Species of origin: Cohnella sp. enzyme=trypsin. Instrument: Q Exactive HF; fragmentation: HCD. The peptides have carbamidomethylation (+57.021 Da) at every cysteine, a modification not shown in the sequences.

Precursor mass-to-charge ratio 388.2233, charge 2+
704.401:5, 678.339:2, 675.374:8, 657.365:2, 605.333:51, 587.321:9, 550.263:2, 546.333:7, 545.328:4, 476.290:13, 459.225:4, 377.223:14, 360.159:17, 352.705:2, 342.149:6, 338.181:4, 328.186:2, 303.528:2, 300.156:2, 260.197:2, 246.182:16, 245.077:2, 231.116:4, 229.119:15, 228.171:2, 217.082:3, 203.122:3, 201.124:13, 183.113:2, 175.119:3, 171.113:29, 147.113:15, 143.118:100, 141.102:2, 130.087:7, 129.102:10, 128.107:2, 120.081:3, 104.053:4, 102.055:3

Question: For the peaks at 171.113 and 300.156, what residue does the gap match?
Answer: The gap equals 129.043 and corresponds to glutamate (E), which has a residue mass of 129.043.

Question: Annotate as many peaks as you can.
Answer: 102.06 imm E | 104.05 imm M | 129.10 y1-H2O | 130.09 y1-NH3 | 143.12 a2 | 147.11 y1 | 171.11 b2 | 201.12 internal-VE-CO | 203.12 internal-VM-CO | 228.17 y2-H2O | 229.12 internal-VE | 231.12 internal-VM | 246.18 y2 | 300.16 b3 | 328.19 internal-VEV | 342.15 internal-EVM-H2O | 352.71 y6(2+) | 360.16 internal-EVM | 377.22 y3 | 459.23 internal-VEVM | 476.29 y4 | 587.32 y5-H2O | 605.33 y5 | 704.40 y6

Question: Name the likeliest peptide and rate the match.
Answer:
* AVEVMVK (99%)

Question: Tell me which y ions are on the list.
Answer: y1, y2, y3, y4, y5 and y6.

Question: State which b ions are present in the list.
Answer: b2 and b3.

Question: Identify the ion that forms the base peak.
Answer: m/z 143.118 is identified as a2, representing the first 2 residues (AV), charge 1+, minus CO.